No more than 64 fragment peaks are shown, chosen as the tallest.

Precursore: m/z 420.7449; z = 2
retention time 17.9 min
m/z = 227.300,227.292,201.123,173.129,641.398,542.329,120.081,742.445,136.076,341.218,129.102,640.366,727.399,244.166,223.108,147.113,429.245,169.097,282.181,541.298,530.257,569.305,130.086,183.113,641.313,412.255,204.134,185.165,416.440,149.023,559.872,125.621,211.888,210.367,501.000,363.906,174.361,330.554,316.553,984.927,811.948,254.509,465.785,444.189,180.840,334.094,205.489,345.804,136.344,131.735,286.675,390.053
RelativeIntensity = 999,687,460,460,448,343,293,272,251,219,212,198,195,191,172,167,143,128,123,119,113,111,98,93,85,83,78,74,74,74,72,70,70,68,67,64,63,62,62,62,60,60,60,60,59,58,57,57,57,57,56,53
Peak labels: y_1-H2O at 129.102, y_1-NH3 at 130.086, y_1 at 147.113, a_2 at 173.129, b_2-H2O at 183.113, b_2 at 201.123, y_2 at 244.166, b_3-H2O at 282.181, y_3 at 341.218, y_4 at 412.255, y_5 at 541.298, y_6 at 640.366, y_7 at 727.399
Best candidate: LSVEAPPK
Confidence in the match: almost certain
Other possibilities: n/a
PTMs: none
Calculated mass: 839.4753 Da
Precursor mass error: -0.0 ppm
Matched intensity: 32%
Protein: IST1 homolog (IST1, P53990)
Location: 152-159
Observed mass: 839.475 Da
Stretches of unproven order: none

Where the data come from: Species: Homo sapiens. The peptides result from digestion with trypsin. Fragment spectra were generated by HCD and measured on Orbitrap Exploris 480.